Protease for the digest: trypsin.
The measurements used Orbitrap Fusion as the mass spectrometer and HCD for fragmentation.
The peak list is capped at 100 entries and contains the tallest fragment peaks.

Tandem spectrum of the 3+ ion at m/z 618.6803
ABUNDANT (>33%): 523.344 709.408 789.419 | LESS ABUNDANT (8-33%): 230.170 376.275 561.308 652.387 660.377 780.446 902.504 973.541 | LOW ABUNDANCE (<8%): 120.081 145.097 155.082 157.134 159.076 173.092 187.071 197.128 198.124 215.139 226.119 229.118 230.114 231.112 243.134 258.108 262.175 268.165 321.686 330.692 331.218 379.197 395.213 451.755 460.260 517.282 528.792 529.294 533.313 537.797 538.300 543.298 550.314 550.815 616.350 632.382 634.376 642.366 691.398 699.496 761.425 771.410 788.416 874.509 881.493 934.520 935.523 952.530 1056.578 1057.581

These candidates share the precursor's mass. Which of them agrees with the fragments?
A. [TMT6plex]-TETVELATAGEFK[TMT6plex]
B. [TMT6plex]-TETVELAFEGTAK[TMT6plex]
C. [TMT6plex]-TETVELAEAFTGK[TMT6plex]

The answer is [TMT6plex]-TETVELATAGEFK[TMT6plex], option A. Looking at matched b and y ions, we get 16 for A, 11 for B and 11 for C.

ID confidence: 99%
Fragment ions: 120.08 Imm-F; 145.10 internal AT-CO; 155.08 internal AT-H2O; 159.08 internal GE-CO; 173.09 internal AT; 187.07 internal GE; 215.14 internal EL-CO; 229.12 internal VE; 230.11 internal TAG; 230.17 tag ion; 243.13 internal EL; 258.11 internal AGE; 262.18 y2^2; 331.22 b1; 376.28 y1; 460.26 b2; 523.34 y2; 533.31 y8^2; 543.30 b3-H2O; 561.31 b3; 632.38 a4; 634.38 y3-H2O; 642.37 b4-H2O; 652.39 y3; 660.38 b4; 691.40 y4-H2O; 709.41 y4; 761.43 a5; 771.41 b5-H2O; 780.45 y5; 789.42 b5; 874.51 a6; 881.49 y6; 902.50 b6; 934.52 y7-H2O; 935.52 y7-H2O 13C; 952.53 y7; 973.54 b7; 1056.58 b8-H2O; 1057.58 b8-H2O 13C